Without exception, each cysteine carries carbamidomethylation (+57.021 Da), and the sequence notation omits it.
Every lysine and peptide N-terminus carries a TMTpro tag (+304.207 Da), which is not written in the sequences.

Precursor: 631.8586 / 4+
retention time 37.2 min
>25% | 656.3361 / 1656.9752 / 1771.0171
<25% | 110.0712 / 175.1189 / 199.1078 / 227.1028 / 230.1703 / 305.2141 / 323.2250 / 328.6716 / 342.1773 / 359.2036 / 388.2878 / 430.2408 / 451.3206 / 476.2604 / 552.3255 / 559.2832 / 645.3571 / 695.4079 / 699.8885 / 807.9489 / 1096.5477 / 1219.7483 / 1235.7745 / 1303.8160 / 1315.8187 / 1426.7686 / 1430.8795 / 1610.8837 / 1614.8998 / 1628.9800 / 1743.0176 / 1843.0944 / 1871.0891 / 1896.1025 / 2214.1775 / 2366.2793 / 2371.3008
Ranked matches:
  GKRPTSPPPENVPEAPSR - 90%
Modifications: only the fixed ones
Molecular formula: C98[13C]14H184N28[15N]4O33
Calculated mass: 2523.4055 Da
Share of listed intensity explained: 25%
Backbone bonds with an ion: 6 of 17
Species: Rattus norvegicus
Residues whose order the peaks leave open: G1-S6, P7-V12, P16-S17
Marked peaks: 175.1189 = y_1 | 305.2141 = tag ion | 328.6716 = y_6^2 | 342.1773 = y_3-17 | 359.2036 = y_3 | 430.2408 = y_4 | 559.2832 = y_5 | 656.3361 = y_6 | 1235.7745 = b_6

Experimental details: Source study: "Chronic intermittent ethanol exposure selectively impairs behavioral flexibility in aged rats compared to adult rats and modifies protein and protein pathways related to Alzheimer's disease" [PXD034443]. The sample analysed here came from Rattus norvegicus. For digestion, trypsin was used. Instrument: Q Exactive HF.